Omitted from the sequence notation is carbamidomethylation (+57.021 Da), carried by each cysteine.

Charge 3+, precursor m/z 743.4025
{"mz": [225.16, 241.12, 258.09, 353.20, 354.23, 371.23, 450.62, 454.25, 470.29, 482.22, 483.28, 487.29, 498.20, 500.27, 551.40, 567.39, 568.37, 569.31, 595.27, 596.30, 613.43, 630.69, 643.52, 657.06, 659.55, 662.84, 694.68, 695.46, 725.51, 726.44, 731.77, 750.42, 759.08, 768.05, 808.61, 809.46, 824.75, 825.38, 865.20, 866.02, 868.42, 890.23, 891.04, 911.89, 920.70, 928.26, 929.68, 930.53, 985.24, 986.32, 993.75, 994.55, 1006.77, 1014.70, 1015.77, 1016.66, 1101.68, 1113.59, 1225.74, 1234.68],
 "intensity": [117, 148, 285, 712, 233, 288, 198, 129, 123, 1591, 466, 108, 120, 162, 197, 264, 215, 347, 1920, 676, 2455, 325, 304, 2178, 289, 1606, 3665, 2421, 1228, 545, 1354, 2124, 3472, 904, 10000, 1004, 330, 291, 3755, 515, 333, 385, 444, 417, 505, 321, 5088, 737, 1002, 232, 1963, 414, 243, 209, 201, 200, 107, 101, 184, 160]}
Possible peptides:
- ELQELVQYPVEHPDK[Label:13C(6)15N(2)]FLK[Label:13C(6)15N(2)] (99%)
Mods: a heavy SILAC label on K15 and a heavy SILAC label on K18; Elemental formula: C91[13C]12H158N20[15N]4O30; Monoisotopic mass: 2227.1860 Da; Precursor mass error: -0.1 ppm; Intensity explained: 61%; Source protein: Transitional endoplasmic reticulum ATPase (VCP, P55072)
Peak labels:
- b3-H2O, 353.20
- b3, 371.23
- b4-H2O, 482.22
- b4, 500.27
- y4, 551.40
- b5-H2O, 595.27
- y10++ or b5, 613.43
- y16+++, 662.84
- y11++ or y17-H2O+++, 694.68
- y12++, 759.08
- y13++, 808.61
- y14++, 865.20
- y15++, 929.68
- y16++, 993.75
- y10, 1225.74

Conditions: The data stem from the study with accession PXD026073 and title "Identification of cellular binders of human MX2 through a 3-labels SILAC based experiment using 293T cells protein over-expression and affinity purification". Sample organism: Homo sapiens. Experimental condition: strain: 293T; material: cell lysate; extract: streptavidin affinity purification. The digestion used trypsin. Acquired on LTQ Orbitrap Velos. Fragments were measured at unit resolution, so match them within 0.5 m/z.